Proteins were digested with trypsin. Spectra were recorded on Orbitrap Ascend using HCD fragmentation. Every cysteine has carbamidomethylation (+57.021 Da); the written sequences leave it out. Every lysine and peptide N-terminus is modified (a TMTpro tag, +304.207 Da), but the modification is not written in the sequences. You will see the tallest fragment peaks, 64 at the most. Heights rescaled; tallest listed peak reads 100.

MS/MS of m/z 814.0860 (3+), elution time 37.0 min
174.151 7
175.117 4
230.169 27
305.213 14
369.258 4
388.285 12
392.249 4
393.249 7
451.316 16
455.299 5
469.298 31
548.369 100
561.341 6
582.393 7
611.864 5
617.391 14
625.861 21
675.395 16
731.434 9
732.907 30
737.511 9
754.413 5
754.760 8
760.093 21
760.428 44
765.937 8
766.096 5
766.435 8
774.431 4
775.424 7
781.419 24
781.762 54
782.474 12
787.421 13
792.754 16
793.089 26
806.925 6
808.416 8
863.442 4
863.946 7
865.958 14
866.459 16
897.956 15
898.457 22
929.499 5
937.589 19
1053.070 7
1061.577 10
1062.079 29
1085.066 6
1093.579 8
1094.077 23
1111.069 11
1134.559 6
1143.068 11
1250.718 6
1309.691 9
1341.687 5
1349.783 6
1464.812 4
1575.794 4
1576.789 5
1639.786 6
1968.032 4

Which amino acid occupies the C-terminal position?
Lysine, written K.

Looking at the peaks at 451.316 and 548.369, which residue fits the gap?
The two peaks differ by 97.053; this matches proline (P), residue mass 97.053.

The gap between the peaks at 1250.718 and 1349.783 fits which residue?
Measured gap 99.065 versus residue mass 99.068: a match to valine (V).

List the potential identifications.
* KAEPSEVDM(ox)NS(ph)PK (confidence 0.99)

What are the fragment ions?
{"305.213": "whole tag", "369.258": "b1(2+)", "451.316": "y1", "469.298": "b3(2+)", "548.369": "y2", "561.341": "b5(2+)", "617.391": "y3-H3PO4", "625.861": "b6(2+)", "675.395": "b7(2+)", "731.434": "y4-H3PO4", "732.907": "b8(2+)", "737.511": "b1", "792.754": "parent-CH4SO(3+)", "793.089": "parent-CH4SO(3+) 13C", "808.416": "parent-NH3(3+)", "863.442": "b10(2+)", "863.946": "b10(2+) 13C", "897.956": "b11-H3PO4(2+)", "898.457": "b11-H3PO4(2+) 13C", "937.589": "b3", "1250.718": "b6", "1349.783": "b7", "1464.812": "b8"}

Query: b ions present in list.
b1, b3, b5, b6, b7, b8 and b10.

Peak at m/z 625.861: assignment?
That peak, m/z 625.861, is b6(2+): the first 6 residues (KAEPSE), charge 2+.

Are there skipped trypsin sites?
No cut occurred after K1, so the count is 1.